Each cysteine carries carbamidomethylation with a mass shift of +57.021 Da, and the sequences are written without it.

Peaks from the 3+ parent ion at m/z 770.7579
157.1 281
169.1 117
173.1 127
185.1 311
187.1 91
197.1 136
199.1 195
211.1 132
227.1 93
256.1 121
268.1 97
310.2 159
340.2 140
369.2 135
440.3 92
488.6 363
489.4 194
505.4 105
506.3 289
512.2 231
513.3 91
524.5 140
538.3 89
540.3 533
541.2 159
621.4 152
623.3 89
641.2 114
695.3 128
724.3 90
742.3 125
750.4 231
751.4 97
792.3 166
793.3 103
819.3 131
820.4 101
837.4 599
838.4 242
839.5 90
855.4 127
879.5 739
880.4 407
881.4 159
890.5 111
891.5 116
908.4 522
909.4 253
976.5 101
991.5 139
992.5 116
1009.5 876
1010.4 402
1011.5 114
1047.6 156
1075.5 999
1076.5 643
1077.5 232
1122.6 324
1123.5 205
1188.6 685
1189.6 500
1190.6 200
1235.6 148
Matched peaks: [(268.1, "y2"), (369.2, "y3"), (506.3, "y4"), (621.4, "y5"), (837.4, "y7"), (908.4, "y8"), (1009.5, "y9"), (505.4, "y9++"), (1122.6, "y10"), (1235.6, "y11"), (185.1, "b2"), (256.1, "b3"), (540.3, "b5"), (879.5, "b8"), (440.3, "b8++"), (976.5, "b9"), (488.6, "b9++"), (1075.5, "b10"), (538.3, "b10++"), (1188.6, "b11"), (991.5, "y9-H2O"), (157.1, "a2"), (512.2, "a5"), (750.4, "b7 or y6"), (541.2, "b5 isotope"), (838.4, "y7 isotope"), (880.4, "b8 isotope"), (909.4, "y8 isotope"), (1010.4, "y9 isotope"), (1076.5, "b10 isotope"), (1123.5, "y10 isotope"), (1189.6, "b11 isotope")]
Candidate: ALAFHPIEPVLITASEDHTLK(+8) (99%)
PTMs: a heavy SILAC label on K21; Molecular formula: C100[13C]6H168N24[15N]2O31; Cleavages seen: 14 of 20; Protein: Striatin (STRN, O43815); Position in protein: 468-488; Neutral mass: 2309.252 Da

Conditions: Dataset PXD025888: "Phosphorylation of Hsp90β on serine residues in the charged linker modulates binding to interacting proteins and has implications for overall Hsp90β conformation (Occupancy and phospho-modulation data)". The sample is from Homo sapiens. Which instrument? Orbitrap Fusion. Fragment masses are of low resolution, good to about 0.5 m/z.